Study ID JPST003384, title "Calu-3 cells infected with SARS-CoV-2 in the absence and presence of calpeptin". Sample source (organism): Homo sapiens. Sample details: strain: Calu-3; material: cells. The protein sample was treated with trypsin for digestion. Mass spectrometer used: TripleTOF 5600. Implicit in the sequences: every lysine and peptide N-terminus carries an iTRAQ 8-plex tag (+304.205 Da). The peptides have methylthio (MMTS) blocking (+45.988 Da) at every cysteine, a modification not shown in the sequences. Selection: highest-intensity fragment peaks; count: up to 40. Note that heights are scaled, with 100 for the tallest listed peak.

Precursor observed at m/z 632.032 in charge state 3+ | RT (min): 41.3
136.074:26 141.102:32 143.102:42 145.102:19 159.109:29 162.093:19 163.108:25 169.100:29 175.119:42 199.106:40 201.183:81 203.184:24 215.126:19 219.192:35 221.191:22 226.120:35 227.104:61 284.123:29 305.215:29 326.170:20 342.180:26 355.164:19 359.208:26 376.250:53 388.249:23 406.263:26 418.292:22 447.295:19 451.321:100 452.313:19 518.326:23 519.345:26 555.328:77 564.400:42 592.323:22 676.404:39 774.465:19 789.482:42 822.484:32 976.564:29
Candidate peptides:
1. AAATGLPEGPAVPVPSR | high
Modifications: only the fixed ones
Monoisotopic mass: 1893.0627 Da
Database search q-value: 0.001
Source protein: Zinc transporter ZIP11 (SLC39A11, Q8N1S5)
Location: 164-180
Species: Homo sapiens
Residues whose order the peaks leave open: T4-G5, P7-G9, P10-V12, P13-V14, P15-S16
Explained peaks: y1 175.119 | internal-GPA 226.120 | internal-PEG 284.123 | intact tag 305.215 | y3-NH3 342.180 | internal-EGPA 355.164 | y3 359.208 | b1 376.250 | b2 447.295 | b3 518.326 | y5 555.328 | b5 676.404 | b6 789.482 | y8 822.484